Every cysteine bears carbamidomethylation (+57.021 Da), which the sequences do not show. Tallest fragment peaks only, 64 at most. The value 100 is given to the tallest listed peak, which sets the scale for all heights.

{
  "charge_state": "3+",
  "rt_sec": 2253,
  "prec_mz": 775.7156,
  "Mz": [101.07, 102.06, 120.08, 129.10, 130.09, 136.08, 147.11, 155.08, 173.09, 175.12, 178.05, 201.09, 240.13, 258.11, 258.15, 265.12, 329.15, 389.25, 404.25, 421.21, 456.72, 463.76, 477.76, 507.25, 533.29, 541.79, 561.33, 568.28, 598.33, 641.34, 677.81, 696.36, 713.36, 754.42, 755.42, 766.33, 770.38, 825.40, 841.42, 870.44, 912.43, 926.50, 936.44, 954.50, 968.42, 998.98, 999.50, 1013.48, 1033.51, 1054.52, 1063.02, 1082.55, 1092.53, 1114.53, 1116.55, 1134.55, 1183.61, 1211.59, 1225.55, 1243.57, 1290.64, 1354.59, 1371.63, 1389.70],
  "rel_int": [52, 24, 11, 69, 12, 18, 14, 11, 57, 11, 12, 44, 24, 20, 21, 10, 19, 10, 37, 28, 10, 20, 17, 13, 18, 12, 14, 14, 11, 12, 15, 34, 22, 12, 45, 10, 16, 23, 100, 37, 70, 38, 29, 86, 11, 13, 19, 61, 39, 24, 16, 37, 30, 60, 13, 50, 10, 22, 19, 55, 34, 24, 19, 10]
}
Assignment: AEQIRDQIQETTSEYEKEK, probability 0.90
Elemental formula: C97H157N27O39
Theoretical neutral mass: 2324.1132 Da
Share of listed intensity explained: 71%
Cleavages seen: 15 of 18
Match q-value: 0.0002
Neutral mass: 2324.125 Da
Order not fixed by the main ion series: A1-E2, I4-R5, K17-E18
Peak assignments: imm. Q (101.07); imm. E (102.06); y1-H2O (129.10); y1-NH3 (130.09); imm. Y (136.08); y1 (147.11); a2 (173.09); b2 (201.09); int(EQ) (258.11); y2-H2O (258.15); b3 (329.15); y3 (404.25); b7++ (421.21); y7++ (456.72); b8++ (477.76); y8++ (507.25); y4 (533.29); b9++ (541.79); b5 (598.33); y11-NH3++ (677.81); y5 (696.36); b6 (713.36); y6 (825.40); b7 (841.42); y7 (912.43); a8 (926.50); b8 (954.50); y16++ (998.98); y8 (1013.48); y17-NH3++ (1054.52); y17++ (1063.02); b9 (1082.55); y9 (1114.53); a10 (1183.61); b10 (1211.59); y10-H2O (1225.55); y10 (1243.57); y11-NH3 (1354.59); y11 (1371.63)
Further peaks fit a co-eluting peptide: KYSQGNVSAVGVTYDGHTALTR/3 at m/z 775.39, with y1 (175.12); y3 (389.25); y5 (561.33); y7 (755.42); y8 (870.44); y9 (1033.51); y10 (1134.55); y12 (1290.64)

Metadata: The protease used was trypsin. Spectra were acquired by HCD fragmentation; the instrument was Q Exactive.